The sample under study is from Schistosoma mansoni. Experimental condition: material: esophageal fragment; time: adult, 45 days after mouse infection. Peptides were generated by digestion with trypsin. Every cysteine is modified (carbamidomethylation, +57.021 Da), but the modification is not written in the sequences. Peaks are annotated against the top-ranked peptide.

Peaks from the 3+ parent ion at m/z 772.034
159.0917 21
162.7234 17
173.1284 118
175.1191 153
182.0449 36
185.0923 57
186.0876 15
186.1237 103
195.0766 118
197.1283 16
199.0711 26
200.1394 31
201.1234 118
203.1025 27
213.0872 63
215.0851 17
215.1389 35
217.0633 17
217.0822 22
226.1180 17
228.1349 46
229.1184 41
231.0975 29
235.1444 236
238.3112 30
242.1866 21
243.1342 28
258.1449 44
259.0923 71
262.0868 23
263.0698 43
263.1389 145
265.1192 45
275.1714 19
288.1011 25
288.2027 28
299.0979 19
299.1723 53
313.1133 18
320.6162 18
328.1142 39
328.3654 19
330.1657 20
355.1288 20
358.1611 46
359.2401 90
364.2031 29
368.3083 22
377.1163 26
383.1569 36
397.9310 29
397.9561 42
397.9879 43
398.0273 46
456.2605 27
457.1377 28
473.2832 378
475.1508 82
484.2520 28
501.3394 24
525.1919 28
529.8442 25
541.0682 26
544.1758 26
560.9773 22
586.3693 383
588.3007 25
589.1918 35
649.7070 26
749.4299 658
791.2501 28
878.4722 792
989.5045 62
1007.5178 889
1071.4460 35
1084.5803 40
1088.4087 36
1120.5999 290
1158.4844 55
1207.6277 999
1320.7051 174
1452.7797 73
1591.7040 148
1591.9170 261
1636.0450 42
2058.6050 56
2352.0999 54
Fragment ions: 175.1191: y1; 288.2027: y2; 359.2401: y3; 473.2832: y4; 586.3693: y5; 749.4299: y6; 878.4722: y7; 1007.5178: y8; 1120.5999: y9; 1207.6277: y10; 1320.7051: y11; 231.0975: b2; 456.2605: y4-NH3; 989.5045: y8-H2O; 213.0872: b2-H2O; 328.1142: b3-H2O; 475.1508: b4-H2O; 589.1918: b5-H2O; 791.2501: b7-H2O; 203.1025: a2; 173.1284: internal IS-CO; 186.0876: internal NA; 186.1237: internal GK; 199.0711: internal TD-H2O; 200.1394: internal LN-CO; 201.1234: internal IS; 215.1389: internal LE-CO; 217.0822: internal TD; 228.1349: internal LN; 242.1866: internal KI; 243.1342: internal LE; 259.0923: internal EE; 262.0868: internal M[Oxidation]N; 263.0698: internal DM[Oxidation]; 299.1723: internal LNA; 330.1657: internal SLE
Top candidate: ETDM[Oxidation]NSDGKISLEEYLNALR (confident, 99%)
PTMs: oxidation on M4
Molecular formula: C96H156N26O38S
Cleavages seen: 12 of 19
From protein: 16 kDa calcium-binding protein (Q07167)
Protein positions: 47-66
Protein's organism: Schistosoma mansoni